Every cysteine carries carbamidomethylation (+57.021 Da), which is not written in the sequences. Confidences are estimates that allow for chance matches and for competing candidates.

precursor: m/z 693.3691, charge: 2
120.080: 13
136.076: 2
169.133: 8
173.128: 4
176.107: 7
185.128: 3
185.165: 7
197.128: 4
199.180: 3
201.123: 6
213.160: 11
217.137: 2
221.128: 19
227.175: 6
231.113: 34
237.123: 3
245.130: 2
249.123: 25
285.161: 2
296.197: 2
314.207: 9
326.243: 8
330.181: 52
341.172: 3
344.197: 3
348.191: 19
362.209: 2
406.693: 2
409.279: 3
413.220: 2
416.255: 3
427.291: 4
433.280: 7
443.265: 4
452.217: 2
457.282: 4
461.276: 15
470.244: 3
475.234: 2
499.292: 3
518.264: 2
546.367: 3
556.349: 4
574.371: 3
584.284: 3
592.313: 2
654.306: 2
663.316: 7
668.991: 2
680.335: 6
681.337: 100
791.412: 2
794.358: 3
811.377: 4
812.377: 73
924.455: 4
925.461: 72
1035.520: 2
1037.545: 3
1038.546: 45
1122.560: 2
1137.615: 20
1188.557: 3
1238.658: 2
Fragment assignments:
| m/z | ion |
|---|---|
| 185.128 | y(1) +R[Label:13C(6)15N(4)] |
| 413.220 | y(3) +PM |
| 470.244 | y(4) +G |
| 584.284 | y(5) +N |
| 681.337 | y(6) +P |
| 341.172 | y(6)²⁺ |
| 812.377 | y(7) +M |
| 406.693 | y(7)²⁺ |
| 925.461 | y(8) +L |
| 1038.546 | y(9) +L |
| 1137.615 | y(10) +V |
| 1238.658 | y(11) +T |
| 249.123 | b(2) +FT |
| 348.191 | b(3) +V |
| 461.276 | b(4) +L |
| 231.113 | b(2)-H2O |
| 330.181 | b(3)-H2O |
| 443.265 | b(4)-H2O |
| 556.349 | b(5)-H2O |
| 221.128 | a(2) |
| 433.280 | a(4) |
| 173.128 | internal-TV-CO |
| 185.165 | internal-VL-CO |
| 199.180 | internal-LL-CO |
| 201.123 | internal-TV |
| 213.160 | internal-VL |
| 217.137 | internal-LM-CO |
| 227.175 | internal-LL |
| 245.130 | internal-LM |
| 296.197 | internal-TVL-H2O |
| 314.207 | internal-TVL |
| 326.243 | internal-VLL |
| 427.291 | internal-TVLL |
| 457.282 | internal-VLLM |
| 120.080 | imm. F |
Top hit: FTVLLMPNGPMR[Label:13C(6)15N(4)] (confidence 99%)
Mods: a heavy SILAC label on R12
Formula: C56[13C]6H102N12[15N]4O15S2
Calculated monoisotopic mass: 1384.7235 Da
Precursor error: +0.1 ppm
Matched intensity: 86%
Species: Homo sapiens
Order not fixed by the main ion series: P10-M11

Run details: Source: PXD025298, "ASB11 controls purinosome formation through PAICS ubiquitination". Source species: Homo sapiens. The proteins were cleaved with trypsin. The fragmentation method was HCD.